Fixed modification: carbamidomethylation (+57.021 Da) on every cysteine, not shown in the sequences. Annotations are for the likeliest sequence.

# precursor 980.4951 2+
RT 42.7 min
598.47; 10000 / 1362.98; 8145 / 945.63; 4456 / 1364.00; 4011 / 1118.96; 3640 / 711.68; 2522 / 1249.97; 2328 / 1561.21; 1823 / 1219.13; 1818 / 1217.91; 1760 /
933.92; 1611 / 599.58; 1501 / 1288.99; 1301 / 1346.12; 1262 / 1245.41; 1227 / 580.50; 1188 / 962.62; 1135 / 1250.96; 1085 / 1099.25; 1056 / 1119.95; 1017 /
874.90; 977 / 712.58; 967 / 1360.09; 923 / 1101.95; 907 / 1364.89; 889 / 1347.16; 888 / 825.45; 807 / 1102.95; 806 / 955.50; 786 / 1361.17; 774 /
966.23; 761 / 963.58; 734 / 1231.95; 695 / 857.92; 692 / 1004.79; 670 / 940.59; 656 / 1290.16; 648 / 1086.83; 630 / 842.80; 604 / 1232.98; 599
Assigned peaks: 598.47: y5, 711.68: y6, 874.90: y7, 1118.96: y9, 1217.91: y10, 1288.99: y11, 1360.09: y12, 842.80: b8, 1086.83: b10, 1249.97: b11, 1362.98: b12, 1561.21: b14, 857.92: y7-NH3, 1101.95: y9-NH3, 940.59: b9-NH3, 1231.95: b11-H2O, 1346.12: b12-NH3, 599.58: y5 isotope, 712.58: y6 isotope, 1119.95: y9 isotope, 1250.96: b11 isotope, 1290.16: y11 isotope, 1347.16: b12-NH3 isotope, 1361.17: y12 isotope, 1364.00: b12 isotope
Interpretation: INELMAAVDEYIPTPQR
How sure: 99%
Could also be: none found
Chemical formula: C86H138N22O28S
Calculated mass: 1958.9772 Da
Share of listed intensity explained: 73%
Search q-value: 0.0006
Cleavage: one end was not made by the enzyme

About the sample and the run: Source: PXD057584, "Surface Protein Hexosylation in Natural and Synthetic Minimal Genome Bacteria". Organisms in this study: Mycoplasmoides genitalium G37 and Mycoplasma mycoides subsp. capri str. GM12. Sample details: strain: JCVI-Syn3A; material: membrane-enriched cell fraction; genotype: synthetic minimal genome; medium: SP4 medium with 3 mg/mL maltose; time: stationary phase; extract: trypsin/Lys-C digest, C18 cleanup. Proteins were subjected to digestion with trypsin. The instrument in this experiment was LTQ Orbitrap Velos Pro. Low-resolution MS/MS; allow 0.5 m/z on fragment masses.